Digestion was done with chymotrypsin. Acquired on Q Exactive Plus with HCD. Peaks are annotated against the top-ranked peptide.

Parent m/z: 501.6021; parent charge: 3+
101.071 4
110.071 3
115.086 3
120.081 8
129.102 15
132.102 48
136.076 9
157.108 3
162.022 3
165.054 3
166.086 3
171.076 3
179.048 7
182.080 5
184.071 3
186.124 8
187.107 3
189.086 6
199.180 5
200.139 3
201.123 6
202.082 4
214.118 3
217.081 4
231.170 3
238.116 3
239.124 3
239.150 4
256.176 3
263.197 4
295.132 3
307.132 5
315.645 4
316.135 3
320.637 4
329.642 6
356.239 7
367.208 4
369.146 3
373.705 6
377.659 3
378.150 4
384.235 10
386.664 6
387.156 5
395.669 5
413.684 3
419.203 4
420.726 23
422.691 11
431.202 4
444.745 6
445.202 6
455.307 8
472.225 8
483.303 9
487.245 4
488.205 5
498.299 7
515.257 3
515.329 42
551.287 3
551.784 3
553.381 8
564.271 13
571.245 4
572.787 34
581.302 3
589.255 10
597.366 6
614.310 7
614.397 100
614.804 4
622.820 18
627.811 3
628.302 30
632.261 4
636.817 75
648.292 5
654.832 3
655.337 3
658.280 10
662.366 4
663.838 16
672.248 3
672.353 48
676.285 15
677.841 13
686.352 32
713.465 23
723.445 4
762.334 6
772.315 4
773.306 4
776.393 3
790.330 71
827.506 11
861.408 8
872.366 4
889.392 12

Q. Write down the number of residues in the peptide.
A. It contains 13 residues.

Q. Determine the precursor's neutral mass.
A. With 1.00728 as the proton mass, (m/z − 1.00728) × 3 = 1501.784 Da.

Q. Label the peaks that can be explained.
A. imm. Q 101.071 | y_1 132.102 | internal SN-H2O 184.071 | internal NV-CO 186.124 | a_2 189.086 | internal SN 202.082 | internal NV 214.118 | b_2 217.081 | y_2 231.170 | internal VR 256.176 | b_5++ 295.132 | b_6-H2O++ 329.642 | internal VRQ 384.235 | b_7-H2O++ 386.664 | b_7-NH3++ 387.156 | b_7++ 395.669 | b_8++ 445.202 | internal VVRQ 483.303 | b_4 488.205 | y_4-NH3 498.299 | y_4 515.329 | b_10-NH3++ 564.271 | b_5-H2O 571.245 | b_10++ 572.787 | b_5 589.255 | y_5-NH3 597.366 | y_5 614.397 | b_11-H2O++ 627.811 | b_11-NH3++ 628.302 | b_11++ 636.817 | a_6 648.292 | b_6-H2O 658.280 | b_6 676.285 | b_12-NH3++ 677.841 | b_12++ 686.352 | y_6 713.465 | a_7 762.334 | b_7-H2O 772.315 | b_7-NH3 773.306 | b_7 790.330 | y_7 827.506 | a_8 861.408 | b_8-NH3 872.366 | b_8 889.392

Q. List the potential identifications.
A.
1. SERDTSNVVRQVL | 99%

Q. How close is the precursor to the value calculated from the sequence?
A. Compared with the calculated m/z (501.6022), the error amounts to -0.3 ppm.

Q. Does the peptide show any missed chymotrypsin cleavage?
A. No missed sites.